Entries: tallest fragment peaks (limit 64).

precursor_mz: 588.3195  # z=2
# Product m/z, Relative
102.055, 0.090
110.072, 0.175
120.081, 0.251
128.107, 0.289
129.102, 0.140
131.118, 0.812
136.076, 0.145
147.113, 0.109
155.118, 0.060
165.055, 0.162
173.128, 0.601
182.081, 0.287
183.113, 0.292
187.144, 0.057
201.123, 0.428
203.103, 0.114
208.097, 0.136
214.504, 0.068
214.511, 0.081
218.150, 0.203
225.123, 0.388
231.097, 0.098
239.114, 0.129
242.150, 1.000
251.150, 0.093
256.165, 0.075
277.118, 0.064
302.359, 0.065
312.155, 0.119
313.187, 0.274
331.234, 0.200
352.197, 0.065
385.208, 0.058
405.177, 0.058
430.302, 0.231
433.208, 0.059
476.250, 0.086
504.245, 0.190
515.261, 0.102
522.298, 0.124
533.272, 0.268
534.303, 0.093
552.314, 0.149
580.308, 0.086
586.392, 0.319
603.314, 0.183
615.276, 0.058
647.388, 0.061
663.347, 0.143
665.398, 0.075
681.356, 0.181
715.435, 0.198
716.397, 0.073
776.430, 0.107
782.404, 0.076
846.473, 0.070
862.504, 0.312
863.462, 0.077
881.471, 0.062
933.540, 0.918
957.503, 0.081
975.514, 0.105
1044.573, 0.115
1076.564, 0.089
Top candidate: VTESLIHTIY
Estimated confidence: very strong, 99%
Also possible: none close
Molecular formula: C54H86N12O17; Precursor mass error: +0.9 ppm; Matched intensity: 26%; Bonds covered: 6 of 9; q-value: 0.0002; Taxon: Legionella pneumophila; Termini: one end was not made by the enzyme; Order not shown by the fragments: S4-I6, H7-T8
Fragment ions:
173.128: a2
201.123: b2
183.113: b2-H2O
182.081: y1
533.272: y4
110.072: immonium H
136.076: immonium Y
312.155: b3-H2O
975.514: y8
515.261: y4-H2O
102.055: immonium E
1076.564: y9
957.503: y8-H2O
863.462: b8-H2O
846.473: y7
352.197: int(IHT)
881.471: b8

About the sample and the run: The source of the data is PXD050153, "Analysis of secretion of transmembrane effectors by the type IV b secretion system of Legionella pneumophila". Species of origin: Legionella pneumophila. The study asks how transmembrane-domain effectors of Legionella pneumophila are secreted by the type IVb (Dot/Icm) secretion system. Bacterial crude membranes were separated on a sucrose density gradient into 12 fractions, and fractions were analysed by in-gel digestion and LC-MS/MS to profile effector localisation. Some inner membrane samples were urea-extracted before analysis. enzyme=trypsin. Fragmentation by HCD; spectra measured on Q Exactive.